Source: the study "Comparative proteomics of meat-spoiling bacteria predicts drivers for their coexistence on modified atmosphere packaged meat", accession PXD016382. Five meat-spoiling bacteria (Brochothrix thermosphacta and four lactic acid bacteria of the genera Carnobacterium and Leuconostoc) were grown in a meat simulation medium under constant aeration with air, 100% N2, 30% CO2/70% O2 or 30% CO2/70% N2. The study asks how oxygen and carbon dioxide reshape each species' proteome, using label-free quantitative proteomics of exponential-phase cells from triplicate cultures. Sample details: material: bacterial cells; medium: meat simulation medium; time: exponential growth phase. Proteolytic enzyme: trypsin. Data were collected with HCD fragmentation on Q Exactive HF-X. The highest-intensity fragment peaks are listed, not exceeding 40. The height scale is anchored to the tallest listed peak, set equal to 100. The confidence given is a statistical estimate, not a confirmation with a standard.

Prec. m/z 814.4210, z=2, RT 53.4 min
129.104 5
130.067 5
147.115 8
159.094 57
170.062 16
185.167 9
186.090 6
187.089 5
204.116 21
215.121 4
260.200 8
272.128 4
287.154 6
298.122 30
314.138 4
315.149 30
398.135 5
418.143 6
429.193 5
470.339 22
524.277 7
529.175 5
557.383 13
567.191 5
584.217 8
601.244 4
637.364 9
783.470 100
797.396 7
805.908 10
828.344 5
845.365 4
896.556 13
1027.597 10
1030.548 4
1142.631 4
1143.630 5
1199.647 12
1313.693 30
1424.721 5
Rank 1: WQNGDMIPESPILK (firm)
PTMs: none
Formula: C73H114N18O22S
Theoretical neutral mass: 1626.8076 Da
Precursor mass error: +12.2 ppm
Matched intensity: 79%
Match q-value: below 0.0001
Order not fixed by the main ion series: W1-Q2, P8-S10, P11-I12
What each peak is:
129.104 5 y1-H2O
130.067 5 none
147.115 8 y1
159.094 57 W immonium
170.062 16 none
185.167 9 none
186.090 6 none
187.089 5 none
204.116 21 none
215.121 4 none
260.200 8 y2
272.128 4 none
287.154 6 a2
298.122 30 b2-NH3
314.138 4 internal-PES
315.149 30 b2
398.135 5 none
418.143 6 internal-NGDM
429.193 5 b3
470.339 22 y4
524.277 7 internal-PESPI
529.175 5 none
557.383 13 none
567.191 5 none
584.217 8 b5-NH3
601.244 4 b5
637.364 9 internal-PESPIL
783.470 100 y7
797.396 7 none
805.908 10 p-NH3(2+)
828.344 5 b7-NH3
845.365 4 b7
896.556 13 y8
1027.597 10 y9
1030.548 4 none
1142.631 4 y10
1143.630 5 y10 isotope
1199.647 12 y11
1313.693 30 y12
1424.721 5 y13-NH3